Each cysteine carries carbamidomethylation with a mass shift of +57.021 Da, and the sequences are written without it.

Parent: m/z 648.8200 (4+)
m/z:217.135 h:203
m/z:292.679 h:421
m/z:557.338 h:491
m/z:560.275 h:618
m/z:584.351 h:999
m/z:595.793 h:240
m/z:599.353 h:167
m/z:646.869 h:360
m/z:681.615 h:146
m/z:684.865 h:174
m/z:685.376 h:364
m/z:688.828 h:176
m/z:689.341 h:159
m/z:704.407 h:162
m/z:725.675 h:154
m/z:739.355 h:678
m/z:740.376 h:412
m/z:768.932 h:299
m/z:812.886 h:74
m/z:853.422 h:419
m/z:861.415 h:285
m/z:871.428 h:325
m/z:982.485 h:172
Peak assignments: 292.68 y5(2+), 560.28 y9(2+), 584.35 y5, 595.79 y10(2+), 688.83 y11(2+), 739.36 y12(2+), 812.89 y13(2+), 853.42 b8-H2O, 861.42 y14(2+), 871.43 b8, 982.49 y8
Best hit: VATFHDLSPFTWAHCHTPQIAR 85%
Chemical formula: C118H170N34O31S
Explained intensity: 59%
Cleavages seen: 8 of 21
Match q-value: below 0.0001
Protein match: Glycosyl transferase WbpY (wbpY, Q88LX6)
Location: 111-132

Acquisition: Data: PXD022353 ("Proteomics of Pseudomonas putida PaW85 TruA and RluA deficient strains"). organism=Pseudomonas putida KT2440. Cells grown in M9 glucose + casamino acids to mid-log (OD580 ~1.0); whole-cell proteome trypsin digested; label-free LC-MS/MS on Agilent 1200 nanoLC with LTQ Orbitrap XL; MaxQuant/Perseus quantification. Experimental condition: strain: PaW85 (KT2440 isogenic); material: whole cells; genotype: truA deletion; medium: M9 glucose + casamino acids; time: mid-log phase. Enzyme: trypsin. MS used: LTQ Orbitrap XL.